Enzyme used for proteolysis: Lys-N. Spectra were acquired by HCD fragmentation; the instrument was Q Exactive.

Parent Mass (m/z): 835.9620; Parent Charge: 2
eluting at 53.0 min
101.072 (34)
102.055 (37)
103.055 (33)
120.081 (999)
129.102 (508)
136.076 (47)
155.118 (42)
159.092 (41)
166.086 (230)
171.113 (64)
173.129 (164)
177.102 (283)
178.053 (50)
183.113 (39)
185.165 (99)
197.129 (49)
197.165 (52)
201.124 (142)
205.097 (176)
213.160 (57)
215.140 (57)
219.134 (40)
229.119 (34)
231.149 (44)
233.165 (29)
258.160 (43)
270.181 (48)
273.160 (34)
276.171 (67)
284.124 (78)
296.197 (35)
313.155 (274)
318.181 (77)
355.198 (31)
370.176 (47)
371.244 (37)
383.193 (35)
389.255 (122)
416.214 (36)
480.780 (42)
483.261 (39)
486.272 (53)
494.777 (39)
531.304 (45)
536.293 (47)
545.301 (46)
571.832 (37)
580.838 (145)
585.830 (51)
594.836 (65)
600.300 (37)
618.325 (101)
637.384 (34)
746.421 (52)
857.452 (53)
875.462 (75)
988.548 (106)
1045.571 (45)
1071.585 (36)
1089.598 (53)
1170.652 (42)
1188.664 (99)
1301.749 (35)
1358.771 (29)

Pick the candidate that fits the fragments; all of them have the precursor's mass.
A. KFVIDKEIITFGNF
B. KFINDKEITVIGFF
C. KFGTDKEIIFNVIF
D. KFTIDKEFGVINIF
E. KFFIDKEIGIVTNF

(B)

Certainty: 0.99
Peak annotations: 166.086 -> y1, 313.155 -> y2, 370.176 -> y3, 483.261 -> y4, 276.171 -> b2, 389.255 -> b3, 618.325 -> b5, 746.421 -> b6, 875.462 -> b7, 988.548 -> b8, 494.777 -> b8++, 1089.598 -> b9, 545.301 -> b9++, 1188.664 -> b10, 594.836 -> b10++, 1301.749 -> b11, 1358.771 -> b12, 258.160 -> b2-H2O, 371.244 -> b3-H2O, 486.272 -> b4-NH3, 857.452 -> b7-H2O, 1071.585 -> b9-H2O, 536.293 -> b9-H2O++, 1170.652 -> b10-H2O, 585.830 -> b10-H2O++, 171.113 -> int(IG), 173.129 -> int(TV-CO), 177.102 -> int(GF-CO), 183.113 -> int(TV-H2O), 185.165 -> int(VI-CO), 197.129 -> int(IT-H2O), 201.124 -> int(TV), 205.097 -> int(GF), 213.160 -> int(VI), 215.140 -> int(IT), 270.181 -> int(VIG), 318.181 -> int(IGF), 102.055 -> Imm-E, 120.081 -> Imm-F